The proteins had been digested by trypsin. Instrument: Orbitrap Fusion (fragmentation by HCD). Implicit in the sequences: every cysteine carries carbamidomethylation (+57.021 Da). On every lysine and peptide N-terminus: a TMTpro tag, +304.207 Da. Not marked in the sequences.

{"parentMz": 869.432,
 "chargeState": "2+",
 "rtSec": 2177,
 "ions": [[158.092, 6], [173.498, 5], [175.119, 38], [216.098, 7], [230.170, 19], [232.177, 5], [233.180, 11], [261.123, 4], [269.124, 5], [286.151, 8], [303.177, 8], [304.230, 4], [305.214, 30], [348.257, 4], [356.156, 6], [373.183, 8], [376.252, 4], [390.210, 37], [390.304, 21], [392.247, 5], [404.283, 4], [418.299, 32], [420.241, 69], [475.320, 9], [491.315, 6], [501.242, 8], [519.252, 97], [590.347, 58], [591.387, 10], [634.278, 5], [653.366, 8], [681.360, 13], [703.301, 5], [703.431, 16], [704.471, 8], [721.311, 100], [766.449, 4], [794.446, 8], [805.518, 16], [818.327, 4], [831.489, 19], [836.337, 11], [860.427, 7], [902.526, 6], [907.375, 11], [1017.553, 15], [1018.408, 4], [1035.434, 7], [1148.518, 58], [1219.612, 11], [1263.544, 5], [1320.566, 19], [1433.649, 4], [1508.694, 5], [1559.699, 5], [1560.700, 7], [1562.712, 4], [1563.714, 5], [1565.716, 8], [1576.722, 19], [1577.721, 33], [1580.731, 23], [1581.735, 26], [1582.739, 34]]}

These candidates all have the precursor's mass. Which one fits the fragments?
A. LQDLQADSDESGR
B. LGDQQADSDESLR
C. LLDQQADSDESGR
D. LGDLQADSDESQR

Result: D, LGDLQADSDESQR.

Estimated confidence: 0.99
Marked peaks: y1 +R at 175.119 | y2 +Q at 303.177 | y3 +S at 390.210 | y4 +E at 519.252 | y5 +D at 634.278 | y6 +S at 721.311 | y7 +D at 836.337 | y8 +A at 907.375 | y9 +Q at 1035.434 | y10 +L at 1148.518 | y11 +D at 1263.544 | y12 +G at 1320.566 | b1 +L at 418.299 | b2 +G at 475.320 | b3 +D at 590.347 | b4 +L at 703.431 | b5 +Q at 831.489 | b6 +A at 902.526 | b7 +D at 1017.553 | b9 +SD at 1219.612 | y1-17 at 158.092 | y2-17 at 286.151 | y3-17 at 373.183 | y4-18 at 501.242 | y6-18 at 703.301 | y7-18 at 818.327 | y9-17 at 1018.408 | a1 at 390.304 | parent-18^2+ at 860.427 | int SQ at 216.098 | cleaved tag at 305.214